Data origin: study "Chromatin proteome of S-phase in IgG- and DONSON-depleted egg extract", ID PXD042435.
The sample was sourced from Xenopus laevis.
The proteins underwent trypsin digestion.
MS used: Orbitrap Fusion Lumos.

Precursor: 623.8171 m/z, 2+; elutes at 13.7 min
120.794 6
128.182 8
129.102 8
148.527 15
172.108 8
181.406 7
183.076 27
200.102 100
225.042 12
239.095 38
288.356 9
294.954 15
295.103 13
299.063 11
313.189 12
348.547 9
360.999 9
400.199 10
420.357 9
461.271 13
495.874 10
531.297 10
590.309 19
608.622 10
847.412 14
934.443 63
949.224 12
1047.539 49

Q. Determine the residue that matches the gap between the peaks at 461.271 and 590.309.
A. Taking the difference yields 129.038, in agreement with glutamate (E), residue mass 129.043.

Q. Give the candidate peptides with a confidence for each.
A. AQLSEQESQVK (0.99)

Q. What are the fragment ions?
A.
b2 200.102
y8 934.443
y9 1047.539
b2-NH3 183.076
y5 590.309
y7 847.412
y4 461.271
b3 313.189
y1-H2O 129.102
a2 172.108

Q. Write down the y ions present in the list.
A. y4, y5, y7, y8 and y9.

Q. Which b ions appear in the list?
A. b2 and b3.

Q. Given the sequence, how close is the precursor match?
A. -0.4 ppm, based on a calculated m/z of 623.8173.